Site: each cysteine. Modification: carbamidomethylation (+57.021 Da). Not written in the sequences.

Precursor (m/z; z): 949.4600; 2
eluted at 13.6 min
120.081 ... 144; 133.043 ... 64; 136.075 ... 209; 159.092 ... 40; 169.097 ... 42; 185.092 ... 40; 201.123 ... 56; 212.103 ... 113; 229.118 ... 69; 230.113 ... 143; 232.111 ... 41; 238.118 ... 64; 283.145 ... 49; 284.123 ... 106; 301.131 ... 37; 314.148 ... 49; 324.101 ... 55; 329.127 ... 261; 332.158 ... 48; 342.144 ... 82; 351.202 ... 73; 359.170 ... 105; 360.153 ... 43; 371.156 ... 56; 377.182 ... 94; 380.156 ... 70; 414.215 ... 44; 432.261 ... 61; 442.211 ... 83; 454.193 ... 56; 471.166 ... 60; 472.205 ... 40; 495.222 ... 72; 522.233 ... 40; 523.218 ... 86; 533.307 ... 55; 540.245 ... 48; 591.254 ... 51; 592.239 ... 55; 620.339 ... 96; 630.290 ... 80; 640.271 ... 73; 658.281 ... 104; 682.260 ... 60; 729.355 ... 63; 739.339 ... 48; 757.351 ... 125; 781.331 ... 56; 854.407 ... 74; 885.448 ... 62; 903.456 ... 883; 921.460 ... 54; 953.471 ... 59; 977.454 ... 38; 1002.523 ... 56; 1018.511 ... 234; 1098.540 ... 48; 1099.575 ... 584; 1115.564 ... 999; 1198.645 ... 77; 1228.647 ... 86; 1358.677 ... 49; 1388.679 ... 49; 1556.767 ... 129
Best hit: QTFYCVPVPGESTWVK
ID confidence: 0.99
PTMs: only the fixed ones
Elemental formula: C88H128N20O25S
Calculated mass: 1896.9080 Da
Error: -1.4 ppm
Stretches of unproven order: Q1-T2, P9-E11, W14-K16
Annotation: 432.261: y3; 533.307: y4; 620.339: y5; 903.456: y8; 1002.523: y9; 1099.575: y10; 1198.645: y11; 1358.677: y12; 230.113: b2; 377.182: b3; 540.245: b4; 212.103: b2-H2O; 359.170: b3-H2O; 360.153: b3-NH3; 522.233: b4-H2O; 523.218: b4-NH3; 682.260: b5-H2O; 781.331: b6-H2O; 977.454: b8-H2O; 284.123: int. PGE; 324.101: int. YC; 351.202: int. PVPG; 371.156: int. PGES; 471.166: int. FYC; 472.205: int. PGEST; 658.281: int. PGESTW; 120.081: imm(F); 133.043: imm(C(cam)); 136.075: imm(Y); 159.092: imm(W)

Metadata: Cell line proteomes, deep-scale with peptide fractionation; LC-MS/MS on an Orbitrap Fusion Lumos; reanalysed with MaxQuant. Proteolysis was carried out with trypsin. MS used: Orbitrap Fusion Lumos.